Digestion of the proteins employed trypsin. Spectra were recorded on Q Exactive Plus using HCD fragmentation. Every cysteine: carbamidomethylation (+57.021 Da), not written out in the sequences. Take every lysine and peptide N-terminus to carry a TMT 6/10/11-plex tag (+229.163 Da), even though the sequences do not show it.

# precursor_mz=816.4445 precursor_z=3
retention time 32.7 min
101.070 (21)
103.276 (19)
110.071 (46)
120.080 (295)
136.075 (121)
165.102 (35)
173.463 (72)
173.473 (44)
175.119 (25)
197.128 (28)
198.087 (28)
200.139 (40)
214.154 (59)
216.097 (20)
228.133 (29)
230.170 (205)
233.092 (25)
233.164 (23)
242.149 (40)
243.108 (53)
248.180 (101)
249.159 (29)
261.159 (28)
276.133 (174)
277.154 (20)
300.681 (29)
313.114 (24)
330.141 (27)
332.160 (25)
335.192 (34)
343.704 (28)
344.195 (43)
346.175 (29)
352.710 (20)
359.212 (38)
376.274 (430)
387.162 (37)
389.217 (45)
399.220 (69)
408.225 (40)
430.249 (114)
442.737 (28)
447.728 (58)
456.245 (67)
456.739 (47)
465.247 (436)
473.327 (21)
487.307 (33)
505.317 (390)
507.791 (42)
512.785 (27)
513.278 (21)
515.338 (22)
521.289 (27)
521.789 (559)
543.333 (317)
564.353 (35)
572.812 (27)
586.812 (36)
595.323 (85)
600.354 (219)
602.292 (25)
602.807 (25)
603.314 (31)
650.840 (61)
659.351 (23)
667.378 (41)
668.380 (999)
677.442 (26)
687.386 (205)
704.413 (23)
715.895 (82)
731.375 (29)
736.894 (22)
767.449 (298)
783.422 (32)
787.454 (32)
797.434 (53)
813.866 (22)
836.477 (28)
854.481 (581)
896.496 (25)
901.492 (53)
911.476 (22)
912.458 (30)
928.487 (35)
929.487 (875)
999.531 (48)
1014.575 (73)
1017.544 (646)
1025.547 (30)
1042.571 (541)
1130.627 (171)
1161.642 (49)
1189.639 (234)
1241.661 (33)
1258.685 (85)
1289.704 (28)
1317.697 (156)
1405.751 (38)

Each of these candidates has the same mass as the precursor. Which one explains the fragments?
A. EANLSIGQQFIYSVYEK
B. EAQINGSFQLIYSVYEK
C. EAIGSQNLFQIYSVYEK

Candidate C.

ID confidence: 99%
Ions assigned: {"y1": 376.274, "y2": 505.317, "y3": 668.380, "y4": 767.449, "y5": 854.481, "y6": 1017.544, "y7": 1130.627, "y8": 1258.685, "y9": 1405.751, "b1": 359.212, "b2": 430.249, "b3": 543.333, "b4": 600.354, "b5": 687.386, "b7": 929.487, "b8": 1042.571, "b9": 1189.639, "b10": 1317.697, "y2-H2O": 487.307, "y5-H2O": 836.477, "y6-H2O": 999.531, "y8-NH3": 1241.661, "b6-H2O": 797.434, "b7-H2O": 911.476, "b7-NH3": 912.458, "b8-NH3": 1025.547, "a3": 515.338, "a7": 901.492, "a8": 1014.575, "a9": 1161.642, "a10": 1289.704, "int. SQ-H2O": 198.087, "int. NL-CO": 200.139, "int. QI-CO": 214.154, "int. SQ": 216.097, "int. NL": 228.133, "int. LF-CO": 233.164, "int. QI": 242.149, "int. QN": 243.108, "int. IY-CO": 249.159, "int. LF": 261.159, "int. FQ": 276.133, "int. IY": 277.154, "int. SQN": 330.141, "int. GSQN": 387.162, "int. LFQ": 389.217, "imm Q": 101.070, "imm F": 120.080, "imm Y": 136.075, "cleaved tag": 230.170}